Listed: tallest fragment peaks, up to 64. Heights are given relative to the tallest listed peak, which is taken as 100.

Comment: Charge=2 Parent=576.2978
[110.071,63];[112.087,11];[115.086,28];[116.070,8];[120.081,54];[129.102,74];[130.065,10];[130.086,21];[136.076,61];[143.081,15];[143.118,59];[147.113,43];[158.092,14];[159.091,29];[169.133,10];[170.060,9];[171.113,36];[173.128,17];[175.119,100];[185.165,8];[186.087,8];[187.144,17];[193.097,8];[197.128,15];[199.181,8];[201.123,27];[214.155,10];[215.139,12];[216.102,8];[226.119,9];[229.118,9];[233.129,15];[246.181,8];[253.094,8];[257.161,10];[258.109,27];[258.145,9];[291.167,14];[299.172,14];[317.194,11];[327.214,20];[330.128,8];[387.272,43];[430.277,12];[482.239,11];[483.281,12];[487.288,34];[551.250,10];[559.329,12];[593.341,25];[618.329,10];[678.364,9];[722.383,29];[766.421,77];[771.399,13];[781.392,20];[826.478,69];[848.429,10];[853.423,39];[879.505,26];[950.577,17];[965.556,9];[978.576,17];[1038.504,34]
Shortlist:
1) IGQMEYLAAR (prob. 99%)
Chemical formula: C50H82N14O15S
Theoretical neutral mass: 1150.5805 Da
Precursor mass error: +0.5 ppm
Matched intensity: 31%
Bonds covered: 8 of 9
Observed mass: 1150.581 Da
Residues the ladder does not order: none
Fragment ions: y1 = 175.119; y3 = 317.194; y4 = 430.277; y5 = 593.341; y6 = 722.383; y7 = 853.423; y9 = 1038.504; b2 = 171.113; b3 = 299.172; y1-NH3 = 158.092; y8-H2O++ = 482.239; a2 = 143.118; imm. R-NH3 = 112.087; imm. Y = 136.076

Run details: Digestion: trypsin. These are HCD spectra acquired on Orbitrap Exploris 480.